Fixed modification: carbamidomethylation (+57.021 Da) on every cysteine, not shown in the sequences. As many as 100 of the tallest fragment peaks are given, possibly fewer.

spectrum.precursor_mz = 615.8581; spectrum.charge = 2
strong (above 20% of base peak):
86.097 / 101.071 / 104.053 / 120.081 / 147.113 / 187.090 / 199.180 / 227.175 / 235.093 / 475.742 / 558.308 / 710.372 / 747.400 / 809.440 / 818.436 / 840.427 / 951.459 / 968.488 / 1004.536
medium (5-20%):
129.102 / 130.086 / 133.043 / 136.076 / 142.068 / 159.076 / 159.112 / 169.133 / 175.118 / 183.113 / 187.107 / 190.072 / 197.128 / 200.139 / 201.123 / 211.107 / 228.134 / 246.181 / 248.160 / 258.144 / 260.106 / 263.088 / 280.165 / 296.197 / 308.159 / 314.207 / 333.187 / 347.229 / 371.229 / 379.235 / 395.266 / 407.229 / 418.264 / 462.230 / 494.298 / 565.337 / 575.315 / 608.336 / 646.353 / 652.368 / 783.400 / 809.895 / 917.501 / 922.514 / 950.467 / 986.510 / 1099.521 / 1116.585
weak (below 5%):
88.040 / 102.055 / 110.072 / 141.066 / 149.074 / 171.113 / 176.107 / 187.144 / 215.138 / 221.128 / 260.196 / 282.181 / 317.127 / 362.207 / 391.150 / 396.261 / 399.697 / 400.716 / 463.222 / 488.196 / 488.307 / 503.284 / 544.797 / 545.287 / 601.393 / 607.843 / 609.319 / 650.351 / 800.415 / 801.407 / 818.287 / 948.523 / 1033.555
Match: LISVATALETGR (confidence 99%)
Elemental formula: C53H95N15O18; Monoisotopic mass: 1229.6980 Da; Error: +3.0 ppm; Matched intensity: 44%; Bond coverage: 9 of 11; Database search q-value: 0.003; Measured neutral mass: 1229.702 Da; Order not shown by the fragments: T10-G11
Labelled peaks: y1 175.12 | y3 333.19 | y4 462.23 | y5 575.32 | y6 646.35 | y7 747.40 | y8 818.44 | y9 917.50 | y10 1004.54 | b2 227.18 | b3 314.21 | y8-NH3 801.41 | y8-H2O++ 400.72 | b3-H2O 296.20 | b4-H2O 395.27 | a2 199.18 | int. TG-H2O 141.07 | int. TG 159.08 | int. SV-CO 159.11 | int. VA 171.11 | int. IS-H2O 183.11 | int. SV 187.11 | int. IS 201.12 | int. SVA 258.14 | int. ISVA 371.23 | imm L/I 86.10 | imm E 102.06
Likely interfering peptide: MMQGMSFASLK/2 at m/z 615.79, with y1 147.11 | y2 260.20 | b2 263.09 | y3 347.23 | y4 418.26 | y5 565.34 | y6 652.37 | y8 840.43 | y9 968.49 | y10 1099.52

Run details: Salivary glands of four mature females per species dissected, sonicated in extraction buffer, centrifuged; reduced, alkylated, 2D Clean-Up Kit, in-solution trypsin digestion; nanoLC-ESI Q Exactive Plus, positive mode. Sample details: material: salivary glands (mature females); extract: soluble protein, trypsin digest. The digest was prepared with trypsin. Instrument | Q Exactive Plus.